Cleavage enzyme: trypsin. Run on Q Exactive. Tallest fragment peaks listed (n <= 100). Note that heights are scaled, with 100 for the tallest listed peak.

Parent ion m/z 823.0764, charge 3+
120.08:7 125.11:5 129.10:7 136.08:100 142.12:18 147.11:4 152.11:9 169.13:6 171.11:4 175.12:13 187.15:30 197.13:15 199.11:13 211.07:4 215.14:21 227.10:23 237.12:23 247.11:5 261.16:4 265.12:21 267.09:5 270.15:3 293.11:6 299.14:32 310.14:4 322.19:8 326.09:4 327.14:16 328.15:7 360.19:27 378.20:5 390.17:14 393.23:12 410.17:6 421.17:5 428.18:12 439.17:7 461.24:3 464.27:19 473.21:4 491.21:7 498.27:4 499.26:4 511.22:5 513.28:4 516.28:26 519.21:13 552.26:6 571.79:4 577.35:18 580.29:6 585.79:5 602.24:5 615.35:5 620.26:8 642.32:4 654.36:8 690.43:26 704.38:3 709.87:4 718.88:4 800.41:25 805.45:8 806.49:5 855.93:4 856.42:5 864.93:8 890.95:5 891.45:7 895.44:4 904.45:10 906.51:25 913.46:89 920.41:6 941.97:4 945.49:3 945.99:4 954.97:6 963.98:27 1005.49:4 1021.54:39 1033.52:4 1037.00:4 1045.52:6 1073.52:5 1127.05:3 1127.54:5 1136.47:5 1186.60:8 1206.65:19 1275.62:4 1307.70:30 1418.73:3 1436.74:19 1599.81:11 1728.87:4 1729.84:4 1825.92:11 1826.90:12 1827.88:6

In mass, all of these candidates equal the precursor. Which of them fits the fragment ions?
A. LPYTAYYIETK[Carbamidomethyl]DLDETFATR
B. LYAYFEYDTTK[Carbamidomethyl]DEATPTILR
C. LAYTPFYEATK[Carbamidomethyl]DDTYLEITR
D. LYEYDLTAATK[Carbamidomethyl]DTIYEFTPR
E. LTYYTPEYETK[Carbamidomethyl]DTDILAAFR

Final answer: E, LTYYTPEYETK[Carbamidomethyl]DTDILAAFR.

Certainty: good, 90%
Fragment ions:
- immonium F, 120.08
- immonium Y, 136.08
- internal-TP-28, 171.11
- y(1), 175.12
- a(2), 187.15
- b(2)-18, 197.13
- internal-TP, 199.11
- b(2), 215.14
- internal-PE, 227.10
- internal-TY-28, 237.12
- internal-TY-18, 247.11
- internal-TY, 265.12
- internal-EY, 293.11
- internal-YY-28, 299.14
- internal-TPE-18, 310.14
- y(2), 322.19
- internal-YY, 327.14
- internal-TPE, 328.15
- b(3)-18, 360.19
- b(3), 378.20
- internal-PEY, 390.17
- y(3), 393.23
- internal-TYY-18, 410.17
- internal-TYY, 428.18
- y(4), 464.27
- internal-YTPE, 491.21
- internal-PEYE, 519.21
- y(5), 577.35
- internal-PEYET, 620.26
- b(5), 642.32
- y(11)(2+), 654.36
- y(6), 690.43
- y(12)-18(2+), 709.87
- y(12)(2+), 718.88
- y(13)(2+), 800.41
- y(7), 805.45
- y(14)-18(2+), 855.93
- y(14)-17(2+), 856.42
- y(14)(2+), 864.93
- y(15)-18(2+), 904.45
- y(8), 906.51
- y(15)(2+), 913.46
- y(16)-18(2+), 954.97
- y(16)(2+), 963.98
- y(9), 1021.54
- y(17)-17(2+), 1037.00
- y(17)(2+), 1045.52
- b(18)(2+), 1073.52
- y(18)(2+), 1127.05
- y(10), 1206.65
- y(11), 1307.70
- y(12)-18, 1418.73
- y(12), 1436.74
- y(13), 1599.81
- y(14), 1728.87
- y(15), 1825.92